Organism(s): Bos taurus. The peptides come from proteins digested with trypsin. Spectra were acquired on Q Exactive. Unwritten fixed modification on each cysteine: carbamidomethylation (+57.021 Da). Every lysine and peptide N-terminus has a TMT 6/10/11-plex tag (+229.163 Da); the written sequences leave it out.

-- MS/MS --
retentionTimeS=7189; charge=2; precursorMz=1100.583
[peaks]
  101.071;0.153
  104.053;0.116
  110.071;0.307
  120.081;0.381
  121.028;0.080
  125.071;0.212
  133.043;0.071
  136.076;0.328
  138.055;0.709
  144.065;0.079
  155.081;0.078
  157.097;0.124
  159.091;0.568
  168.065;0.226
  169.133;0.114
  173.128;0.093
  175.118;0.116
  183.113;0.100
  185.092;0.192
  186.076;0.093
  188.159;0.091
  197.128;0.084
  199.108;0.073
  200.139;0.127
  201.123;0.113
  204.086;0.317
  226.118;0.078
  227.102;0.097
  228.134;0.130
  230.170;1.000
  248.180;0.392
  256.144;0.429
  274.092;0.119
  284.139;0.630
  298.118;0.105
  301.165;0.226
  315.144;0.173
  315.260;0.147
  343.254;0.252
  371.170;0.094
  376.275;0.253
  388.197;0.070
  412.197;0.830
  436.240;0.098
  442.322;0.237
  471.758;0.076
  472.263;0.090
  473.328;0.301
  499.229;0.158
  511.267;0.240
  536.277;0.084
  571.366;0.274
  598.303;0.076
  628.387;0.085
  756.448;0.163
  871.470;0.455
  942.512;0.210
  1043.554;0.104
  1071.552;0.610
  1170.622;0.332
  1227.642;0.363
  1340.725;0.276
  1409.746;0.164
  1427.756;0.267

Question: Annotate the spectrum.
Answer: b1 +I at 343.254; b2 +V at 442.322; b3 +E at 571.366; b4 +G at 628.387; b5 +Q at 756.448; b6 +D at 871.470; b7 +A at 942.512; b8 +E at 1071.552; b9 +V at 1170.622; b10 +G at 1227.642; b11 +L at 1340.725; b12 +S at 1427.756; b12-H2O at 1409.746; a1 at 315.260; a8 at 1043.554; internal-SPW at 371.170; internal-PWQ at 412.197; internal-SPWQ at 499.229; internal-PWQV at 511.267; imm Q at 101.071; imm M at 104.053; imm W at 159.091; whole tag at 230.170

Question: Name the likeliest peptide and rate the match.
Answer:
- IVEGQDAEVGLSPWQVML (confident)